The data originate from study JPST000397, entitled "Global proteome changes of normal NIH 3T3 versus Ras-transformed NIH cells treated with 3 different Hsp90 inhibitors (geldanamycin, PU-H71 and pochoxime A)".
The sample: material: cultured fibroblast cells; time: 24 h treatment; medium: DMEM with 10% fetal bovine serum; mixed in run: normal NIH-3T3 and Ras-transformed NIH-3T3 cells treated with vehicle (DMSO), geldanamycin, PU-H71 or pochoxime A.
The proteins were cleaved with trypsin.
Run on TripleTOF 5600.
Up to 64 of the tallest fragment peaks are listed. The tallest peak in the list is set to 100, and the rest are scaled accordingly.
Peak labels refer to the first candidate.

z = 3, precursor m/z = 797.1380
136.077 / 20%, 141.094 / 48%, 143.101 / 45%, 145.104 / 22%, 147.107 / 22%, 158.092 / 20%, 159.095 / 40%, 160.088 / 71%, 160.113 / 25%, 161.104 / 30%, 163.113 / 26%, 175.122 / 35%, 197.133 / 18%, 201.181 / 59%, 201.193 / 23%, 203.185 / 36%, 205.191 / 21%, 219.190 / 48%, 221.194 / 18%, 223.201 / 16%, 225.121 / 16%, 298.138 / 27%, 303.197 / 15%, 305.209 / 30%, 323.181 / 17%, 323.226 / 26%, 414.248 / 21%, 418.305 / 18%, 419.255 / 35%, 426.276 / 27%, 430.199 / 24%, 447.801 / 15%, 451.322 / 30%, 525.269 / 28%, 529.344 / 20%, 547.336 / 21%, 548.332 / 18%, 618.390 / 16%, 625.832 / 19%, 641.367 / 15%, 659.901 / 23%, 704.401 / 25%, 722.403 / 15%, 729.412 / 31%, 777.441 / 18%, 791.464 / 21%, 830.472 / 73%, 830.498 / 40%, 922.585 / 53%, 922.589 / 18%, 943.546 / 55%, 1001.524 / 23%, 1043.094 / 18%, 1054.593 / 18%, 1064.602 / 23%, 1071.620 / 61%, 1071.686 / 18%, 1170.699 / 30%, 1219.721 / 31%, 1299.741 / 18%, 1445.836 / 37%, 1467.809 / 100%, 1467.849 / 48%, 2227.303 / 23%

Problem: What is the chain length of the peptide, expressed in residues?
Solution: Residue count: 16.

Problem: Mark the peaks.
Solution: y1-NH3 158.092; y1 175.122; int(PAE) 298.138; tag ion 305.209; b1 419.255; b2 2+ 426.276; int(PAEVQ) 525.269; y4 529.344; y5-NH3 641.367; b7 2+ 659.901; y6 729.412; prec-NH3 3+ 791.464; y7 830.472; b3 922.589; y8 943.546; b14-NH3 2+ 1043.094; y9-NH3 1054.593; y9 1071.620; y10 1170.699; b6 1219.721; y11 1299.741; y13 1467.809

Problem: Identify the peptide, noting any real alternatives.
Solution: (itraq8)-NK(itraq8)APAEVQITAEQLLR, very high

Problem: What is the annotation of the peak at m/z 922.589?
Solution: m/z 922.589, ion b3, the first 3 residues (NKA), charge 1+.

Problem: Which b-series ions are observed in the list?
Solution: b1, b2, b3, b6 and b7.

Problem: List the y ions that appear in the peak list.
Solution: y1, y4, y6, y7, y8, y9, y10, y11 and y13.